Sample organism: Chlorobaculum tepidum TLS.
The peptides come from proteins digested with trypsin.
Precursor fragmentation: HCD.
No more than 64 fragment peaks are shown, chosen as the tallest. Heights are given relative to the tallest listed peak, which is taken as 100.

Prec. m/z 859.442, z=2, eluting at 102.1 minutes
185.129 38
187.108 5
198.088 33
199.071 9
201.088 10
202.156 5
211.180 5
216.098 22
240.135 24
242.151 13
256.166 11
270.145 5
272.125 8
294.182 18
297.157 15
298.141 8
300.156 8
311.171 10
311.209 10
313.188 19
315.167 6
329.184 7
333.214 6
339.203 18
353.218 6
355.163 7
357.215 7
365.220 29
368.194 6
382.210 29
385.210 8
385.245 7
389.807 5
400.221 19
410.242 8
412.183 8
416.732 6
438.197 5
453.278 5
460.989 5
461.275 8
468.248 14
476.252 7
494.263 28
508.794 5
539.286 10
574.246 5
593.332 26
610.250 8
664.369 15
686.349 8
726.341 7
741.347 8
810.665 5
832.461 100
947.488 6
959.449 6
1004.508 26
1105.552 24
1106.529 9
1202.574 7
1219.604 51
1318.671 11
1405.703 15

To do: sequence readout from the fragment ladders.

Taking the precursor at m/z 859.442 with its charge of 2+, we get a neutral mass of 1716.869 Da.

y series, read from the C-terminus, starting from water plus a proton (19.018):
y2 294.182: +275.164 = a mass that would fit F + K
y3 365.220: +71.038 = A
y4 494.263: +129.043 = E
y5 593.332: +99.069 = V
y6 664.369: +71.037 = A
y8 832.461: +168.092 = a mass that would fit A + P
y9 947.488: +115.027 = D
y10 1004.508: +57.020 = G
y11 1105.552: +101.044 = T
y12 1219.604: +114.052 = N
y13 1318.671: +99.067 = V
y14 1405.703: +87.032 = S
Mass difference, last y ion to MH+: 312.17 = an open gap

Start at 1.007 (a proton) and follow the b series from the N-terminus:
b2 185.129: +184.122 = a mass that would fit A + L/I
b3 313.188: +128.059 = Q
b4 400.221: +87.033 = S

Sequence with mass gaps: [gap 184.122]QSVNTGD[gap 168.092]AVEA[gap 275.164].

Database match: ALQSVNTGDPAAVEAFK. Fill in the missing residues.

The gap of 184.122 is AL, calculated 184.121.
The gap of 168.092 is PA, calculated 168.090.
The gap of 275.164 is FK, calculated 275.163.
Total: 1716.868 Da calculated, 1716.869 Da from the precursor.

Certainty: 99%
Fragment assignments: b(2) 185.129 | internal SV 187.108 | internal QS-18 198.088 | internal EA 201.088 | internal QS 216.098 | internal PAA 240.135 | internal LQ 242.151 | y(2) 294.182 | internal QSV-18 297.157 | internal AVE 300.156 | internal LQS-18 311.171 | b(3) 313.188 | internal QSV 315.167 | internal LQS 329.184 | internal PAAV 339.203 | internal DPAA 355.163 | y(3) 365.220 | b(4)-18 382.210 | b(4) 400.221 | y(8)^2 416.732 | internal PAAVE 468.248 | y(4)-18 476.252 | y(4) 494.263 | internal PAAVEA 539.286 | y(5) 593.332 | y(6) 664.369 | y(8) 832.461 | y(9) 947.488 | y(10) 1004.508 | y(11) 1105.552 | y(12)-17 1202.574 | y(12) 1219.604 | y(13) 1318.671 | y(14) 1405.703
Likely also present: LAAELLDASNEQGASVK [z=2] - b(3) 256.166 | y(3) 333.214 | b(4) 385.210 | y(5) 461.275